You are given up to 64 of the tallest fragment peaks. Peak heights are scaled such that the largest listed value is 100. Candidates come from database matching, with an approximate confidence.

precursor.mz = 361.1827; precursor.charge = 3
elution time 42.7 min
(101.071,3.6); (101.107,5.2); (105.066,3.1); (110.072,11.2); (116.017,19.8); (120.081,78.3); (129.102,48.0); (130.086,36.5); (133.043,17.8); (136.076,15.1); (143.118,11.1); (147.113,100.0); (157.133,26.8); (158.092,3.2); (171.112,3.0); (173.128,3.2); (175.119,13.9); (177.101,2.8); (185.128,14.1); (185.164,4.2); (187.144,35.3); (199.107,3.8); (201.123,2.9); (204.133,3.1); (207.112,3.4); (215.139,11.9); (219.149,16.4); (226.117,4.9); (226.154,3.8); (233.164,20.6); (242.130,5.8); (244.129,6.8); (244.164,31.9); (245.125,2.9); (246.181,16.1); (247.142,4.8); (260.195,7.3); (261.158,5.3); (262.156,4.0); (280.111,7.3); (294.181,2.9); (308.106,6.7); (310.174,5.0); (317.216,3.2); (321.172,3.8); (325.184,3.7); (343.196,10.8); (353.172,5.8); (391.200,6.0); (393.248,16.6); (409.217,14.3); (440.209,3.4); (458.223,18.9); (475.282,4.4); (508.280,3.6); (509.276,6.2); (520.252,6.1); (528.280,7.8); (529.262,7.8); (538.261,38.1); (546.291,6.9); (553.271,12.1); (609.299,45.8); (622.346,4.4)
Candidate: KDVDAC[Carbamidomethyl]FVK
Match probability: 99%
Formula: C47H76N12O15S | Precursor mass error: -1.0 ppm | Bonds covered: 7 of 8 | Measured neutral mass: 1080.526 Da
Peak identities:
ion	m/z
a1	101.107
Imm-F	120.081
y1-H2O	129.102
y1-NH3	130.086
Imm-C(cam)	133.043
y1	147.113
b2-H2O	226.117
b2	244.129
y2	246.181
b3-H2O	325.184
b3	343.196
y3	393.248
b4-H2O	440.209
b4	458.223
b5	529.262

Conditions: Digestion of the proteins employed trypsin. Fragmentation technique: HCD.